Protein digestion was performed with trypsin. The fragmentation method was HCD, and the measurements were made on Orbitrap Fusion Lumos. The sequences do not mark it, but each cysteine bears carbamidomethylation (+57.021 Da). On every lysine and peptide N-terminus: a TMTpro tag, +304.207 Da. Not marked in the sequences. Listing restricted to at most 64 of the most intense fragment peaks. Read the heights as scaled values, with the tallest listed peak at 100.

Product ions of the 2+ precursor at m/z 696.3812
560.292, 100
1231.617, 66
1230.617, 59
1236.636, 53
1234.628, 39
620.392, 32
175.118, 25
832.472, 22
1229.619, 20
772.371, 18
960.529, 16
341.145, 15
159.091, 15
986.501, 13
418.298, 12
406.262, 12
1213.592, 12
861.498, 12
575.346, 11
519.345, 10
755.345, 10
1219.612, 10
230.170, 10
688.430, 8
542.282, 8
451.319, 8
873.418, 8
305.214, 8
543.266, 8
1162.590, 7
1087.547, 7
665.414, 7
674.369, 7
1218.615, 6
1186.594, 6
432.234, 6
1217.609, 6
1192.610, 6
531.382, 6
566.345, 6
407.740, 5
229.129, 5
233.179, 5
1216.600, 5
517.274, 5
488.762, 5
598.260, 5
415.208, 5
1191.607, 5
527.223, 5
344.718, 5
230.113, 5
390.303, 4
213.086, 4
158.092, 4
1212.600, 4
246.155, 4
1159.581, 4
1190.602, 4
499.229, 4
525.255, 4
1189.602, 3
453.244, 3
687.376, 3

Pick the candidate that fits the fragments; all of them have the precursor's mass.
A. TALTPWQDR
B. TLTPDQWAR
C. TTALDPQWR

B: TLTPDQWAR. b and y ions matched in the spectrum: 3 for A, 12 for B and 3 for C.

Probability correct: 99%
Peaks accounted for: 175.118 -> y1 +R, 246.155 -> y2 +A, 432.234 -> y3 +W, 560.292 -> y4 +Q, 772.371 -> y6 +PD, 873.418 -> y7 +T, 986.501 -> y8 +L, 406.262 -> b1 +T, 519.345 -> b2 +L, 620.392 -> b3 +T, 832.472 -> b5 +PD, 960.529 -> b6 +Q, 158.092 -> y1-NH3, 229.129 -> y2-NH3, 415.208 -> y3-NH3, 542.282 -> y4-H2O, 543.266 -> y4-NH3, 755.345 -> y6-NH3, 687.376 -> p-H2O++, 341.145 -> internal PDQ, 527.223 -> internal PDQW, 598.260 -> internal PDQWA, 159.091 -> imm W, 305.214 -> tag ion